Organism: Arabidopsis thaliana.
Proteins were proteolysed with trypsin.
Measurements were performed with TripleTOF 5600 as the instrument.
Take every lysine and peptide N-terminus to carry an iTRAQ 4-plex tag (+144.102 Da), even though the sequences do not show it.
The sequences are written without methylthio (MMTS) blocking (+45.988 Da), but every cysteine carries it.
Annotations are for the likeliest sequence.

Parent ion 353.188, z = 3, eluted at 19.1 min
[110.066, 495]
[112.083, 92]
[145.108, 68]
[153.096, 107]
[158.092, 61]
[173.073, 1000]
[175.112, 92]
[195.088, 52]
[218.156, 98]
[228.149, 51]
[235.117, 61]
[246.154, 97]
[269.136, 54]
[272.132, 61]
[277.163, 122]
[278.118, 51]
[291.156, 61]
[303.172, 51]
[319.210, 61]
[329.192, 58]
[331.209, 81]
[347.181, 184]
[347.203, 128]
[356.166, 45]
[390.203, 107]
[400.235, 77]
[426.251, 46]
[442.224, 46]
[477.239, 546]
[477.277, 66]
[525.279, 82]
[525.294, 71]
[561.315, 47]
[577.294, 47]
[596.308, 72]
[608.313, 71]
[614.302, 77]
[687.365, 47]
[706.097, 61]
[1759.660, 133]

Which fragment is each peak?
390.203 is y3, 477.239 is y4, 614.302 is y5, 246.154 is b1, 347.203 is b2, 291.156 is b4++, 442.224 is b7++, 158.092 is y1-NH3, 272.132 is y2-NH3, 329.192 is b2-H2O, 426.251 is b3-H2O, 319.210 is a2, 347.181 is prec-H2O+++, 145.108 is cleaved tag

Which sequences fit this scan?
TTPHSTNR (confident, 99%)

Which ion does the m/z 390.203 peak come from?
It is y3 at m/z 390.203: the last 3 residues (TNR), charge 1+.

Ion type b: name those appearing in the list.
b1, b2, b4 and b7.

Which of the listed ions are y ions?
y3, y4 and y5.